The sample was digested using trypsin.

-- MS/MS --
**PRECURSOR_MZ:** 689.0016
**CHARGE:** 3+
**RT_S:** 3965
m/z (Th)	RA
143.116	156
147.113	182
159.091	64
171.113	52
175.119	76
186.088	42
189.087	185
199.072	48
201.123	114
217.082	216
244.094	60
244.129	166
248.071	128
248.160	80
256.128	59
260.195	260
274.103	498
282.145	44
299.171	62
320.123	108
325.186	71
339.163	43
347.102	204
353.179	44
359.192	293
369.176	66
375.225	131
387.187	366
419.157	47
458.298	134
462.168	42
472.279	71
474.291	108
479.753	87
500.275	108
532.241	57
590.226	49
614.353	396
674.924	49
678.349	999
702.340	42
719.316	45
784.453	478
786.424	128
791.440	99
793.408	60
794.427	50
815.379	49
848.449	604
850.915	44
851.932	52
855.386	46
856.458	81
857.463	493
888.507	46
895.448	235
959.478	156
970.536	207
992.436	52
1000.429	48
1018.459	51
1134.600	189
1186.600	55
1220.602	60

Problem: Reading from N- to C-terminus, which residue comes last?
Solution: Lysine (K)

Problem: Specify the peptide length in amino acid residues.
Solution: It has 20 residues.

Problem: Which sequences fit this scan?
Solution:
* SEGLISC[+57.0215]VDGAQGIGM[+15.9949]VDLK (prob. 99%)

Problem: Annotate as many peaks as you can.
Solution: 143.12: int GL-CO | 147.11: y1 | 171.11: int GL | 186.09: int QG | 189.09: a2 | 199.07: b2-H2O | 201.12: int IS | 217.08: b2 | 244.09: int DGA | 248.07: int SC[+57.0215] | 260.20: y2 | 274.10: b3 | 299.17: int QGI | 359.19: a4 | 369.18: b4-H2O | 375.23: y3 | 387.19: b4 | 419.16: int GM[+15.9949]VD | 462.17: int SC[+57.0215]VD | 472.28: a5 | 474.29: y4 | 479.75: y9-H2O(2+) | 500.28: b5 | 614.35: y6-CH4SO | 678.35: y6 | 784.45: y8-CH4SO | 791.44: y7 | 848.45: y8 | 959.48: y9-NH3 | 1000.43: b10-H2O | 1018.46: b10